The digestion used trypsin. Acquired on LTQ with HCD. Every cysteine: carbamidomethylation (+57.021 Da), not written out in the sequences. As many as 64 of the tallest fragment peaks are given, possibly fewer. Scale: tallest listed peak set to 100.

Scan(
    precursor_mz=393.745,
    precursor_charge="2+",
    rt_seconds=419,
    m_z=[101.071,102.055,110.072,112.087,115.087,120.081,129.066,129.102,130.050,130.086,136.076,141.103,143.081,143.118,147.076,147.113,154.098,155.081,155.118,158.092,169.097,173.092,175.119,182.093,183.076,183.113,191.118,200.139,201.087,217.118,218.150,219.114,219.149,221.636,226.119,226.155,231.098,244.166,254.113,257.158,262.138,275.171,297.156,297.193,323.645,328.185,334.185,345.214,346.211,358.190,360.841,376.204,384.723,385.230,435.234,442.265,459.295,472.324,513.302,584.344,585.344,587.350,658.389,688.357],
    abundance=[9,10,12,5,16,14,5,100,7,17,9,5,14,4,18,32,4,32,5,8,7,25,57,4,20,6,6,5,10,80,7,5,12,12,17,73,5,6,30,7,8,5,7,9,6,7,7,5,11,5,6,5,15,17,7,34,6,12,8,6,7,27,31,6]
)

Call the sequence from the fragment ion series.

The 2+ precursor at m/z 393.745 corresponds to a neutral mass of 785.475 Da.

Stepping through the y ions from the C-terminus, beginning from water plus a proton (19.018):
y1 175.119: +156.101 = R
y ion 472.324: +297.205 = a gap of unknown composition
y ion 587.350: +115.026 = D
y ion 658.389: +71.039 = A
Final y -> MH+: 128.09 = K

b series (read from the N-terminus; start 1.007, a proton):
b2 200.139: +199.132 = possibly A + K (order not shown)
b ion 513.302: +313.163 = a gap of unknown composition
The whole peptide (MH+ - H2O) lies 255.17 above the last b ion, matching possibly R + V (order not shown)

From b 513.302, y 472.324 and the neutral mass: 198.14 = perhaps V + V
From b 513.302, y 175.119 and the neutral mass: 99.07 = V

Result: KAD(198.14 Da)VR, incomplete where a mass is shown.

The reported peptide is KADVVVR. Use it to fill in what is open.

VV weighs 198.137, for the gap of 198.14.
The whole peptide comes to 785.476 Da, against 785.475 measured.

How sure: 0.95
Labelled peaks: {"y1": 175.119, "y6": 658.389, "y5": 587.350, "precursor-NH3^2": 385.230, "y4": 472.324, "b5": 513.302, "y1-NH3": 158.092, "b3-H2O": 297.156, "b5^2": 257.158, "b2-NH3": 183.113, "b2": 200.139, "immonium R-NH3": 112.087}